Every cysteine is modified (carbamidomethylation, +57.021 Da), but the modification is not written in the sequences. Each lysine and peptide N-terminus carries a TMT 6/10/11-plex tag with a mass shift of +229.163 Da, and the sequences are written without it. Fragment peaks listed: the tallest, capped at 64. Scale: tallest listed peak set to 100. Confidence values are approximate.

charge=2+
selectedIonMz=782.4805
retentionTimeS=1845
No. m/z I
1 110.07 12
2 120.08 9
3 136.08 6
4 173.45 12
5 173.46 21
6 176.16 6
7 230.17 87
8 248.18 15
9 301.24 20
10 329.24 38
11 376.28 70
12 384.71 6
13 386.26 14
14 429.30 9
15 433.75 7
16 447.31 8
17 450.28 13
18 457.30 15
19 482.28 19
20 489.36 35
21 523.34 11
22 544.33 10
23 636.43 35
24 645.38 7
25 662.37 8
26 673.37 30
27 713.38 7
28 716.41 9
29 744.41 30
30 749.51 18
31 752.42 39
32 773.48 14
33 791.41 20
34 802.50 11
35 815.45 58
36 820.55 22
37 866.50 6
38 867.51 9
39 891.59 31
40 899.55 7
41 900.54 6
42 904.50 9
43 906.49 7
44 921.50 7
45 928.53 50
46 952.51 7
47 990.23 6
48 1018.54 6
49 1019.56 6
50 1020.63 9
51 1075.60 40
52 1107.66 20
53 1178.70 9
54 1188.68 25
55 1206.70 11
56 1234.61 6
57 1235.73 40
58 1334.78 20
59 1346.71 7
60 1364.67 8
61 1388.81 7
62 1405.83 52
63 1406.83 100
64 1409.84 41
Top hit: VGASEAALFLK
Certainty: almost certain
Mods: only the fixed ones | Share of listed intensity explained: 54% | Bonds covered: 10 of 10 | Protein: Epidermal growth factor receptor substrate 15-like 1 (EPS15L1, Q9UBC2) | Taxon: Homo sapiens | Observed mass: 1562.946 Da | Residues the ladder does not order: none
Assignments: 230.17 is intact tag, 376.28 is y1, 815.45 is b7, 928.53 is b8, 1075.60 is b9, 329.24 is b1, 636.43 is y3, 489.36 is y2, 891.59 is y6, 744.41 is b6, 673.37 is b5, 1188.68 is b10, 820.55 is y5, 301.24 is a1, 1107.66 is y8, 749.51 is y4, 457.30 is b3, 386.26 is b2, 544.33 is b4, 429.30 is a3, 1020.63 is y7, 120.08 is Imm-F, 716.41 is a6, 1178.70 is y9, 645.38 is a5

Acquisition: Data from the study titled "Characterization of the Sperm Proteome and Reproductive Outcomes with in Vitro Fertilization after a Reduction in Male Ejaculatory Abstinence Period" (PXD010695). Taxonomy: Homo sapiens. Conditions of this sample: material: sperm from semen; clinical group: normal. The digestion used trypsin. Instrument and fragmentation method: Orbitrap Fusion, HCD.